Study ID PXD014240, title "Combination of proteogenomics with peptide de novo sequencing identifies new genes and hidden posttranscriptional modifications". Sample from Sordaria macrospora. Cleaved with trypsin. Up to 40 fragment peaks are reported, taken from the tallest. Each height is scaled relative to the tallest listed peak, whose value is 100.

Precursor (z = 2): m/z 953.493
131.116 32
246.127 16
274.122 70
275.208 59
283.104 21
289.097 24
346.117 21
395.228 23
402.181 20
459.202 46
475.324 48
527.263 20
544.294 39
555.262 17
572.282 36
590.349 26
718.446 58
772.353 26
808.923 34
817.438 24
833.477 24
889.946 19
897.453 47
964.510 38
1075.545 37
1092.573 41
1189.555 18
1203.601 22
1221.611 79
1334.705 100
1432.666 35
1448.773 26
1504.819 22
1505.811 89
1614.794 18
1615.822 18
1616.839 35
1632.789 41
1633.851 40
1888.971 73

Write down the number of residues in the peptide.
The peptide has 16 residues.

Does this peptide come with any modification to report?
Yep: carbamidomethylation on C2.

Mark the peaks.
a2 at 246.127 | b2 at 274.122 | y2 at 275.208 | internal C[+57.0215]Q at 289.097 | internal C[+57.0215]QG at 346.117 | b3 at 402.181 | b4 at 459.202 | y4 at 475.324 | a5 at 544.294 | b5-NH3 at 555.262 | b5 at 572.282 | y5 at 590.349 | y6 at 718.446 | y7 at 833.477 | y8 at 964.510 | y9-NH3 at 1075.545 | y9 at 1092.573 | y10-H2O at 1203.601 | y10 at 1221.611 | y11 at 1334.705 | y13 at 1504.819 | y14-NH3 at 1615.822 | y14-NH3 13C at 1616.839

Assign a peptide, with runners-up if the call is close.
{"LC[+57.0215]QGLLEQMDKDSIKK": "high"}

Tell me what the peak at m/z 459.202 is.
m/z 459.202 is labelled b4, which refers to the first 4 residues (LCQG), charge 1+.

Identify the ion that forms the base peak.
It is y11 at m/z 1334.705: the last 11 residues (LEQMDKDSIKK), charge 1+.

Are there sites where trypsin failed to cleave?
2 missed, following K11 and K15.